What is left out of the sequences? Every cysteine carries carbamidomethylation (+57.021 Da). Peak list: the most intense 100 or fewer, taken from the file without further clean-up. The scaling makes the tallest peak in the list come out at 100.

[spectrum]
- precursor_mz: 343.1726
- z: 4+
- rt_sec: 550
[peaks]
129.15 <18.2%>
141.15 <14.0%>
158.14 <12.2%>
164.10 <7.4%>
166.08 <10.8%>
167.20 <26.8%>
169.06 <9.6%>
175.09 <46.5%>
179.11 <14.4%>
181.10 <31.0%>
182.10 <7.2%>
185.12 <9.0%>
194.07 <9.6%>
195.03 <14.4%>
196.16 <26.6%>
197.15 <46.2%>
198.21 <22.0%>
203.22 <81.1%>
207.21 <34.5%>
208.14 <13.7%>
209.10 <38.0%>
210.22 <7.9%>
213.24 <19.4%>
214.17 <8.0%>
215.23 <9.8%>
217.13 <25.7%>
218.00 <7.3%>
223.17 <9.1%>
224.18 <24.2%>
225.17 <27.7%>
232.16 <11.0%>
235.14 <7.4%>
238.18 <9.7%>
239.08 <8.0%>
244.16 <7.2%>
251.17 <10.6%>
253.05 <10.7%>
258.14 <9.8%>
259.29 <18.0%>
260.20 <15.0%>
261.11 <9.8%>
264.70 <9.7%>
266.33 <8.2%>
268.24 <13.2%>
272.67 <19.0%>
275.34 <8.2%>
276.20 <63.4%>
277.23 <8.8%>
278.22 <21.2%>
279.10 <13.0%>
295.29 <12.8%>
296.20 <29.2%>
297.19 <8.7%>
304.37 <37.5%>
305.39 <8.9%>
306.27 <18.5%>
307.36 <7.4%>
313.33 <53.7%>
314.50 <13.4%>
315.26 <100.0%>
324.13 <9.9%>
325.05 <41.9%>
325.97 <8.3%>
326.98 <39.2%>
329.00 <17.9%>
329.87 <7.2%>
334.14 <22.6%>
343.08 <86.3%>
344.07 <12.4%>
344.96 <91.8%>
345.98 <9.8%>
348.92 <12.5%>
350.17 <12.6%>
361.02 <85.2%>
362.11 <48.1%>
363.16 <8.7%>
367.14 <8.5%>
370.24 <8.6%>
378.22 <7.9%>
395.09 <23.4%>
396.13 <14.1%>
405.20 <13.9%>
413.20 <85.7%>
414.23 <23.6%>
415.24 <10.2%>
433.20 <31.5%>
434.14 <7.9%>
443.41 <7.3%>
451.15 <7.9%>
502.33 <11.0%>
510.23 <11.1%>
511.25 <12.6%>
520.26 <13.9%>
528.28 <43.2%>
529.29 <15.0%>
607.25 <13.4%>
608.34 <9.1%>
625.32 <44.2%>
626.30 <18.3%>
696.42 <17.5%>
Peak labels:
y_1 +R 175.09
y_2 +T 276.20
y_3 +H 413.20
y_3^2+ 207.21
y_4 +D 528.28
y_5 +P 625.32
y_5^2+ 313.33
y_6 +A 696.42
y_6^2+ 348.92
y_1-NH3 158.14
y_2-H2O 258.14
y_4-H2O 510.23
y_4-NH3 511.25
b_2-H2O 224.18
b_2-NH3 225.17
b_4-NH3 433.20
b_5-NH3 520.26
y_3 M+1 414.23
b_4-NH3 M+1 434.14
y_4 M+1 529.29
y_5 M+1 626.30
Match: QLHASHAPDHTR - very high
Modifications: none; Elemental formula: C57H88N22O18; Calculated monoisotopic mass: 1368.6647 Da; Precursor mass error: -2.5 ppm; Explained intensity: 28%; Backbone bonds with an ion: 6 of 11; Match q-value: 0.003; From protein: Tumor necrosis factor alpha-induced protein 3 (TNFAIP3, P21580); Organism: Homo sapiens; Measured neutral mass: 1368.661 Da; Residues whose order the peaks leave open: Q1-H6

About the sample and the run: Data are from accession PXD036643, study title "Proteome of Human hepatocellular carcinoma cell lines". Sample organism: Homo sapiens. Sample conditions: run type: fraction series; strain: HCCLM3; material: cultured cells; health: hepatocellular carcinoma; medium: DMEM with 10% fetal bovine serum; extract: whole-cell lysate tryptic peptides, high-pH reversed-phase fractionated; fraction: 2. Enzymatic digestion was performed using trypsin. Data were collected with HCD fragmentation on Q Exactive HF. Fragment m/z values are accurate only to about 0.5.